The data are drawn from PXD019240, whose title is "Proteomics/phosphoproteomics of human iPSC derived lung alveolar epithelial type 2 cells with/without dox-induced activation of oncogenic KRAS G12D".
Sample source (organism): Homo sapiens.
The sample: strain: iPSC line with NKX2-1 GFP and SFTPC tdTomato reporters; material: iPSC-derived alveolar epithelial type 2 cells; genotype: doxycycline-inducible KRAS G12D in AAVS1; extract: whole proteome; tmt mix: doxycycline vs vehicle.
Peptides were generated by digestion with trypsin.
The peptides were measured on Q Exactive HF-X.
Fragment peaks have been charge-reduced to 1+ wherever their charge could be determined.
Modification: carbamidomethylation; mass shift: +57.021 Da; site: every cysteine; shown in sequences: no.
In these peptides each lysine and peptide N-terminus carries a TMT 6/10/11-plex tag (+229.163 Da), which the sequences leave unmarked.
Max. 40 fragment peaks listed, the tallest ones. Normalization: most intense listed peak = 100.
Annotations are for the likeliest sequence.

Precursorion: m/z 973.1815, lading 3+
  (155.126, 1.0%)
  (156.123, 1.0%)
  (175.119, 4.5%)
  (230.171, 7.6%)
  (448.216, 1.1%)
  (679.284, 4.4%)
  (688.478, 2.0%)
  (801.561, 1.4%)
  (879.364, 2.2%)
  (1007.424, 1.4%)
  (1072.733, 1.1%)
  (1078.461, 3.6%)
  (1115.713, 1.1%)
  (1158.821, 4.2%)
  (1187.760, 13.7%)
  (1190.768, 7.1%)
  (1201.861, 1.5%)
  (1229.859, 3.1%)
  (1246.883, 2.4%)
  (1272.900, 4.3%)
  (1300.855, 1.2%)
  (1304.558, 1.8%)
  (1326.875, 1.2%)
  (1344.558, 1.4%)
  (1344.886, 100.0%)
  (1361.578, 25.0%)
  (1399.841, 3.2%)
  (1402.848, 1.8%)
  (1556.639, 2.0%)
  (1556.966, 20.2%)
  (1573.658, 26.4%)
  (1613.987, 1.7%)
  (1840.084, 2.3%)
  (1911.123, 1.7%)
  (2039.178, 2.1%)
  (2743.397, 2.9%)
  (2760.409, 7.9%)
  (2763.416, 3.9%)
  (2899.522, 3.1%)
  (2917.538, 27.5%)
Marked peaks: [(175.119, "y1"), (448.216, "y4"), (679.284, "y6"), (879.364, "y8"), (1007.424, "y9"), (1078.461, "y10"), (1304.558, "y12"), (1361.578, "y13"), (1573.658, "y15"), (688.478, "b2"), (801.561, "b3"), (1158.821, "b4"), (1229.859, "b5"), (1344.886, "b6"), (1556.966, "b8"), (1613.987, "b9"), (1840.084, "b11"), (1911.123, "b12"), (2039.178, "b13"), (1344.558, "y13-17"), (1556.639, "y15-17"), (1326.875, "b6-18"), (1201.861, "a5"), (2917.538, "p"), (230.171, "whole tag")]
Candidate: TKIKADPDGPEAQAEACSGER, 0.99
Modified residues: only the fixed ones
Matched intensity: 82%
Backbone bonds with an ion: 13 of 20
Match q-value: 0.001
Protein match: H/ACA ribonucleoprotein complex subunit 2 (NHP2, Q9NX24)
Location: 2-22
Species: Homo sapiens
Precursor neutral mass: 2916.523 Da